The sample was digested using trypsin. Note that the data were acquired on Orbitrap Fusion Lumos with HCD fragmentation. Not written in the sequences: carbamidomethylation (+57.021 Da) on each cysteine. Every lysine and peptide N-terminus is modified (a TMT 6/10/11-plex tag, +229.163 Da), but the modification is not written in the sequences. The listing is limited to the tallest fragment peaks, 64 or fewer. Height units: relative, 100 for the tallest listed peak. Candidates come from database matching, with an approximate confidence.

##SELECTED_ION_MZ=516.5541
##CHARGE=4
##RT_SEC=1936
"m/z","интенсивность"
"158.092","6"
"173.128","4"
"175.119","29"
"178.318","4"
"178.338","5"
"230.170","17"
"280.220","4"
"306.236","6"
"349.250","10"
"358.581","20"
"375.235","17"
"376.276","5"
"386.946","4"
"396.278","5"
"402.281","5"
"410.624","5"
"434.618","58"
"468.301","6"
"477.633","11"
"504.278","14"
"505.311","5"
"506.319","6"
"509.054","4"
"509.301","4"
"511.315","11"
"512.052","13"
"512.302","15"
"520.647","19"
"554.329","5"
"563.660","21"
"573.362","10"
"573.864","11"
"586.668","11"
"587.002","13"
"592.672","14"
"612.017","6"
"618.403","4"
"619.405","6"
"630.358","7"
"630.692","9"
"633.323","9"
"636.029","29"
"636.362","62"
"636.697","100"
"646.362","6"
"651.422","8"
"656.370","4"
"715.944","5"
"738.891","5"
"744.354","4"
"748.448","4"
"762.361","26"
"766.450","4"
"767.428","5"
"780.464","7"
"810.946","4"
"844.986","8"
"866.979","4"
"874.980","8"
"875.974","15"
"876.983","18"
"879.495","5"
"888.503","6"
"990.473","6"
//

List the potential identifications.
KKELDEEESIR
Reliability: very high, 99%
Alternative assignments: none close

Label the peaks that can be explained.
y1-NH3 at 158.092, y1 at 175.119, intact tag at 230.170, b3+++ at 358.581, y3 at 375.235, b4+++ at 396.278, b5+++ at 434.618, b6+++ at 477.633, y4 at 504.278, p-H2O++++ at 512.052, p-NH3++++ at 512.302, b7+++ at 520.647, b8+++ at 563.660, b9+++ at 592.672, y5 at 633.323, b5++ at 651.422, b6++ at 715.944, y10++ at 738.891, y6-H2O at 744.354, y6 at 762.361, b7++ at 780.464, b8++ at 844.986, b9-H2O++ at 879.495, b9++ at 888.503, y8 at 990.473

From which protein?
KIF-binding protein (KIFBP, Q96EK5), residues 349 to 359.

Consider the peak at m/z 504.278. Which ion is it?
Peak m/z 504.278 -> y4: the last 4 residues (ESIR), charge 1+.